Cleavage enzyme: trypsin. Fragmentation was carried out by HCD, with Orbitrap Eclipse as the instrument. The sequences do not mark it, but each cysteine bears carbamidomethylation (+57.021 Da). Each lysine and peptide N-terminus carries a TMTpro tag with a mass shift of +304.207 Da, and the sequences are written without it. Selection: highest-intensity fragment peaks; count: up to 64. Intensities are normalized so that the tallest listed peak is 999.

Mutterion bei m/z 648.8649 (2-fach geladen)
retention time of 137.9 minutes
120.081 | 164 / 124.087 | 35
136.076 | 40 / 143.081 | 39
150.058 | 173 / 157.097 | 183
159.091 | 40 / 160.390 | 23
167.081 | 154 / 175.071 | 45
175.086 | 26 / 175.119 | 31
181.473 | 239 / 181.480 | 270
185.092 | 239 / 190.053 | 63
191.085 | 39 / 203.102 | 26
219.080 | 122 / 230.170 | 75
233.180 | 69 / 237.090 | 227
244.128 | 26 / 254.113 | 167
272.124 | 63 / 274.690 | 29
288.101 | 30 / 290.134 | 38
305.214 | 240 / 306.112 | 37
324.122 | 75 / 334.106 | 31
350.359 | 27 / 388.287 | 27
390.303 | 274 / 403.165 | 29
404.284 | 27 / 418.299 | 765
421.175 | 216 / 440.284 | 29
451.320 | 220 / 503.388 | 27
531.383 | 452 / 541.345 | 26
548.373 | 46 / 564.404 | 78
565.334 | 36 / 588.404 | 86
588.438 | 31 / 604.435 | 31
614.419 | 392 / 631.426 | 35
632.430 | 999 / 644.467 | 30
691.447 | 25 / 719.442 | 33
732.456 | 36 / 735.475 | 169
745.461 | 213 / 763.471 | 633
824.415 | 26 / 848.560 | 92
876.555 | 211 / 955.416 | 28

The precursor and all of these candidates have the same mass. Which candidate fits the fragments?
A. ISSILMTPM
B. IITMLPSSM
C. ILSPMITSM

Answer: B
Matched b and y ions: 2 for A, 9 for B and 4 for C.

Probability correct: 99%
Ion assignments: [(150.058, "y1"), (237.090, "y2"), (324.122, "y3"), (421.175, "y4"), (418.299, "b1"), (531.383, "b2"), (632.430, "b3"), (763.471, "b4"), (876.555, "b5"), (219.080, "y2-H2O"), (306.112, "y3-H2O"), (403.165, "y4-H2O"), (614.419, "b3-H2O"), (745.461, "b4-H2O"), (390.303, "a1"), (503.388, "a2"), (604.435, "a3"), (735.475, "a4"), (848.560, "a5"), (157.097, "int. PS-CO"), (167.081, "int. PS-H2O"), (175.071, "int. SS"), (185.092, "int. PS"), (254.113, "int. PSS-H2O"), (272.124, "int. PSS"), (305.214, "tag ion")]